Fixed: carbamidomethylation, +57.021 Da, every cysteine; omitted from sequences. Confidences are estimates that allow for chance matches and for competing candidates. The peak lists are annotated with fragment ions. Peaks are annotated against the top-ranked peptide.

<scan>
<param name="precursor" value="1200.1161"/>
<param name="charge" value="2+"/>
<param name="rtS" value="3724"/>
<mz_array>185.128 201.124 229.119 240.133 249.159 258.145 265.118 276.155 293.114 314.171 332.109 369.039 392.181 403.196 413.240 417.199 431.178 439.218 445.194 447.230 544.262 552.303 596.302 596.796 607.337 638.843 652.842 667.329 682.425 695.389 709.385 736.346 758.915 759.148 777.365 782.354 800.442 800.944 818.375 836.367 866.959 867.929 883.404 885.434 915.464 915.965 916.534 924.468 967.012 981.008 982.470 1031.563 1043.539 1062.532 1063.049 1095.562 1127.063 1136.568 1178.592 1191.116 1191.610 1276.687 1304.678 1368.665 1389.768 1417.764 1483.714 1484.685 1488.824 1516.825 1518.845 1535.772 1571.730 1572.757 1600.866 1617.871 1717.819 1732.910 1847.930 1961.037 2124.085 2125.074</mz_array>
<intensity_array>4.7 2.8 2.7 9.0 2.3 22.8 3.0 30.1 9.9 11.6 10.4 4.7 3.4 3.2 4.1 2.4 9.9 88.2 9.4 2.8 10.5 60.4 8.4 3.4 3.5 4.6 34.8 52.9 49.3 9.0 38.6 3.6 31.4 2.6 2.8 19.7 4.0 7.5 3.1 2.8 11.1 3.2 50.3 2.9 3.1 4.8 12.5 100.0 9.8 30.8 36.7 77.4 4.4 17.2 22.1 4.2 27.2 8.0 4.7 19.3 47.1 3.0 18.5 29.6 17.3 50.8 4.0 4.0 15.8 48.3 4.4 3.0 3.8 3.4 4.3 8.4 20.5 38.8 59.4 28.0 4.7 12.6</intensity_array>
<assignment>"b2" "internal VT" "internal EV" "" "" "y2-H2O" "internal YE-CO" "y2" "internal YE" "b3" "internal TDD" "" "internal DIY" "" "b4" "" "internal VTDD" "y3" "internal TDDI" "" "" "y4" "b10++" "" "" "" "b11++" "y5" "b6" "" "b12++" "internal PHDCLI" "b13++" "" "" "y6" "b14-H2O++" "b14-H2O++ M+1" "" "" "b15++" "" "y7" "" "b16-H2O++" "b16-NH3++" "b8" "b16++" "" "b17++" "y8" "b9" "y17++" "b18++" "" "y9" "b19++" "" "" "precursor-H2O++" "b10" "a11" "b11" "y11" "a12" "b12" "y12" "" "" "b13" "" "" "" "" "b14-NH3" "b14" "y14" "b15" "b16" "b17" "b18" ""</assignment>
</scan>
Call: IAEVLRPHDCLIVTDDIYEK
Confidence in the match: confident
PTMs: only the fixed ones
Error: -1.1 ppm
Cleavages seen: 16 of 19
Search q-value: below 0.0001
Source protein: Aminotransferase (MXAN_3386, Q1D6Z0)
Protein positions: 188-207
Neutral mass: 2398.218 Da
Order not shown by the fragments: I1-A2, L5-R6, P7-H8

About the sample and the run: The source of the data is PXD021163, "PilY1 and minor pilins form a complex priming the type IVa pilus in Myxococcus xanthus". Origin (species): Myxococcus xanthus DK 1622. Sample conditions: strain: DK1622 derivative. The protease here was trypsin. Instrument for these spectra: Q Exactive.